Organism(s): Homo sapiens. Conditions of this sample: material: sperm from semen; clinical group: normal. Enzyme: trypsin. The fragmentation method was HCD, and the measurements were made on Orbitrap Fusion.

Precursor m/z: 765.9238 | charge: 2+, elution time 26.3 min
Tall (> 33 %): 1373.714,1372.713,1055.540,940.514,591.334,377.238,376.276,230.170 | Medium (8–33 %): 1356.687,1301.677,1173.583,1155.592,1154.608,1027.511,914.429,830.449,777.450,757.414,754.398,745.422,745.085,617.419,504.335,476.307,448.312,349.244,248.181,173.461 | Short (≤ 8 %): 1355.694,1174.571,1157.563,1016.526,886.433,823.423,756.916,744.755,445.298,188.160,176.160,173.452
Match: [TMT6plex]-FVDYC[Carbamidomethyl]LQK[TMT6plex]
Confidence: near certain
Other possibilities: none in contention
Calculated monoisotopic mass: 1529.8318 Da | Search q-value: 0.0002 | Species: Homo sapiens
Peak annotations: [(230.170, "tag ion"), (349.244, "a_1"), (376.276, "y_1"), (377.238, "b_1"), (448.312, "a_2"), (476.307, "b_2"), (504.335, "y_2"), (591.334, "b_3"), (617.419, "y_3"), (754.398, "b_4"), (756.916, "prec-H2O++"), (757.414, "prec-NH3++"), (777.450, "y_4"), (886.433, "a_5"), (914.429, "b_5"), (940.514, "y_5"), (1027.511, "b_6"), (1055.540, "y_6"), (1154.608, "y_7")]